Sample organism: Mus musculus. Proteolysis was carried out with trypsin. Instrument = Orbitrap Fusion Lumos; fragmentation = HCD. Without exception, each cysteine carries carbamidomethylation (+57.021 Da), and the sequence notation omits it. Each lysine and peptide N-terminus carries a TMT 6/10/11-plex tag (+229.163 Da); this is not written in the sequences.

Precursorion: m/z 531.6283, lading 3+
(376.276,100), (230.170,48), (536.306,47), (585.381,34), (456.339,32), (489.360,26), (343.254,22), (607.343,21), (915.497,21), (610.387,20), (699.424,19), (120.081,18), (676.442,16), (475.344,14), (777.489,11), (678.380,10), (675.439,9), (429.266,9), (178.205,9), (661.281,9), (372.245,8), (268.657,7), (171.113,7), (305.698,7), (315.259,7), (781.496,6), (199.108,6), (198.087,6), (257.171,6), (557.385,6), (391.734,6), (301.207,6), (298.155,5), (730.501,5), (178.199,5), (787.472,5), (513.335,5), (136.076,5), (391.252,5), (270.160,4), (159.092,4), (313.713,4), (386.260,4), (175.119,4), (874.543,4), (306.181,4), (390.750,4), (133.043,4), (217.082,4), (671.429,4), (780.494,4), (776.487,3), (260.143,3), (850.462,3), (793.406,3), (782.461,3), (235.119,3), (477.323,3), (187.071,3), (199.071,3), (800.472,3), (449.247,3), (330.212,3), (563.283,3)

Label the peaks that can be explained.
376.276: y1; 536.306: y2; 268.657: y2(2+); 607.343: y3; 678.380: y4; 793.406: y5; 343.254: b1; 456.339: b2; 585.381: b3; 699.424: b4; 800.472: b5; 915.497: b6; 260.143: y2-NH3(2+); 782.461: b5-H2O; 315.259: a1; 557.385: a3; 671.429: a4; 187.071: internal DA; 199.071: internal TD-H2O; 217.082: internal TD; 133.043: imm(C(cam)); 230.170: whole tag

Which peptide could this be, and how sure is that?
LIENTDAACK - very strong

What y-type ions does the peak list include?
y1, y2, y3, y4 and y5.

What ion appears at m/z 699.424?
m/z 699.424 is b4: the first 4 residues (LIEN), charge 1+.

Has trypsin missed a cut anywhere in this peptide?
The peptide contains none.

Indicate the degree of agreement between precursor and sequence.
The calculated value is m/z 531.6288, and the resulting error is -0.9 ppm.